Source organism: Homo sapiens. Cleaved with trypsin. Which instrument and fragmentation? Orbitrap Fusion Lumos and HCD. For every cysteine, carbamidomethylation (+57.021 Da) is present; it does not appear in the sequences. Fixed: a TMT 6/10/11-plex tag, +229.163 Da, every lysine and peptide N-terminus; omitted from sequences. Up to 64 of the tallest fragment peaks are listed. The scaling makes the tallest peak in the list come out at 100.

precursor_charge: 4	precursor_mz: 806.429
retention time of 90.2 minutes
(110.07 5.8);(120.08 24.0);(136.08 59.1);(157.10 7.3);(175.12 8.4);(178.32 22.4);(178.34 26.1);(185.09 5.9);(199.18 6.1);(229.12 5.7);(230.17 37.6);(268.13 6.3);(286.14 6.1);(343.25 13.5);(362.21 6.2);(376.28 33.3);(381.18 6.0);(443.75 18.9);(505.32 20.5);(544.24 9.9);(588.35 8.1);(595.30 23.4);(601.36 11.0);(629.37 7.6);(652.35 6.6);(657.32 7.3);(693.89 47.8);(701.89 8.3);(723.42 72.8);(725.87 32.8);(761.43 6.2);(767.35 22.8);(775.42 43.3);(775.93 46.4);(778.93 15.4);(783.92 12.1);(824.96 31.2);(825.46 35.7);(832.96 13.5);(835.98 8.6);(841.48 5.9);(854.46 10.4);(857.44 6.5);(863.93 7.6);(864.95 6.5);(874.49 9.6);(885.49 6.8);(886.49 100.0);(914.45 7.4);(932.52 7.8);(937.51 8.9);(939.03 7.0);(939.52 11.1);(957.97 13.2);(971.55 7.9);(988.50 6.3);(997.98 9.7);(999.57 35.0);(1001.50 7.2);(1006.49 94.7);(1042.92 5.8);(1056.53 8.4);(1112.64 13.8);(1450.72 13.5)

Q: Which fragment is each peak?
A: y1 (175.12); y4 (595.30); y6 (767.35); y10 (1450.72); y10²⁺ (725.87); y12²⁺ (863.93); y13²⁺ (914.45); y14²⁺ (957.97); y15²⁺ (1006.49); b1 (343.25); b5 (723.42); b6 (886.49); b7 (999.57); b8 (1112.64); y15-NH3²⁺ (997.98); int. PS-CO (157.10); int. PS (185.09); int. PST-H2O (268.13); int. PST (286.14); int. PPGE (381.18); int. PPGEY (544.24); int. PPGEYI (657.32); imm. F (120.08); imm. Y (136.08); intact tag (230.17)

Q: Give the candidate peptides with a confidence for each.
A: LPPGEYILVPSTFEPNKDGDFCIR - confident, 99%

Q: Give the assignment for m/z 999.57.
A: m/z 999.57 is due to b7, that is, the first 7 residues (LPPGEYI), charge 1+.

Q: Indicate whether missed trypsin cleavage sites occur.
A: The sequence shows 1: after K17.

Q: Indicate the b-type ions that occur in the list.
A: b1, b5, b6, b7 and b8.

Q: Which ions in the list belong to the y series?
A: y1, y4, y6, y10, y12, y13, y14 and y15.